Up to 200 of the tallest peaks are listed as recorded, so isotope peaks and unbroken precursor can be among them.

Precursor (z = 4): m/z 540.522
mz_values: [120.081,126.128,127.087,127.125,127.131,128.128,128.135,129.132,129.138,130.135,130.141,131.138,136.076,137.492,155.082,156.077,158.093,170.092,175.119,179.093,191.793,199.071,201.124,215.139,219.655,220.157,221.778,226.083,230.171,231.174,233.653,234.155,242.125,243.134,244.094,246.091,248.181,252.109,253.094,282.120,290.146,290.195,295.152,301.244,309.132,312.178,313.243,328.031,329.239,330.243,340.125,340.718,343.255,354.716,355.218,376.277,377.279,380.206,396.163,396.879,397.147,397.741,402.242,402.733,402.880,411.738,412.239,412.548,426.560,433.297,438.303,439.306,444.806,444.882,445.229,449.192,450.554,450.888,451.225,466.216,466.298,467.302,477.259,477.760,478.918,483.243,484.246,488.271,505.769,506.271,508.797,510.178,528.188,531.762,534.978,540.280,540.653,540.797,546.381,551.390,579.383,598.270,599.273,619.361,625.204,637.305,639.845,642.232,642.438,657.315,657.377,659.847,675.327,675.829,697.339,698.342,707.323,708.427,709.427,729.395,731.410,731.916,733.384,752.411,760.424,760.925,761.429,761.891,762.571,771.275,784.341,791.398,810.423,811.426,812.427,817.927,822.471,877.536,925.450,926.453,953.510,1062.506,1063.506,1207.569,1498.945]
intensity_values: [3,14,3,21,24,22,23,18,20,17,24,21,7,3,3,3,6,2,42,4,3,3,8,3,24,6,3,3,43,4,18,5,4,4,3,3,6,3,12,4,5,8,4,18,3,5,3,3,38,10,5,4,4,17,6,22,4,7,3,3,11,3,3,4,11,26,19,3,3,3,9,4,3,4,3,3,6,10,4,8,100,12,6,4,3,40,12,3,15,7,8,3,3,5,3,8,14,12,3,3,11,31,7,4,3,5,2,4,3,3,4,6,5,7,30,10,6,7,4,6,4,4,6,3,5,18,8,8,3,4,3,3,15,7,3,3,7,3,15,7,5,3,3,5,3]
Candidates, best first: {"[+229.1629]-VHLENMGSHDIVDGNHR": 0.99}
Modified residues: a TMT 6/10/11-plex tag on the N-terminus
Molecular formula: C87[13C]4H144N29[15N]O29S
Explained intensity: 71%
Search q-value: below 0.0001
Precursor neutral mass: 2158.059 Da
Order not shown by the fragments: G14-N15
Fragment matches:
* 466.298 = b2
* 230.171 = intact tag
* 175.119 = y1
* 483.243 = y4
* 329.239 = b1
* 598.270 = y5
* 697.339 = y6
* 411.738 = b5^2
* 130.141 = reporter ion
* 127.131 = reporter ion
* 128.135 = reporter ion
* 128.128 = reporter ion
* 127.125 = reporter ion
* 131.138 = reporter ion
* 129.138 = reporter ion
* 412.239 = b5^2 isotope
* 129.132 = reporter ion
* 233.653 = b2^2
* 301.244 = a1
* 354.716 = b4^2
* 130.135 = reporter ion
* 925.450 = y8
* 505.769 = b7^2
* 810.423 = y7
* 126.128 = reporter ion
* 467.302 = b2 isotope
* 484.246 = y4 isotope
* 253.094 = int HD
* 579.383 = b3
* 397.147 = int GSHD
* 698.342 = y6 isotope
* 330.243 = b1 isotope
* 438.303 = a2
* 466.216 = y4-NH3
* 290.195 = b3^2
* 822.471 = b5
* 708.427 = b4
* 599.273 = y5 isotope
* 926.453 = y8 isotope
* 506.271 = b7^2 isotope
* 675.829 = b10^2 isotope
* 811.426 = y7 isotope
* 158.093 = y1-NH3
* 450.554 = b10^3
* 355.218 = b4^2 isotope
* 477.259 = b6^2
* 234.155 = b2^2 isotope
* 675.327 = b10^2
* 531.762 = y9^2
* 953.510 = b6
* 340.125 = int SHD
* 312.178 = y2
* 243.134 = int LE
* 231.174 = intact tag isotope
* 242.125 = y4^2
* 402.733 = b5-H2O^2
* 295.152 = y2-NH3
* 709.427 = b4 isotope
* 477.760 = b6^2 isotope
* 439.306 = a2 isotope
* 282.120 = int GSH
* 246.091 = int NM
* 244.094 = int EN
* 226.083 = int EN-H2O
* 812.427 = y7 2nd isotope
* 1063.506 = y9 isotope
* 215.139 = int LE-CO
* 1062.506 = y9
* 309.132 = int GNH
* 252.109 = int NH
* 551.390 = a3

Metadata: The sample was prepared from Mus musculus. enzyme=trypsin. Spectrometer: Orbitrap Fusion Lumos.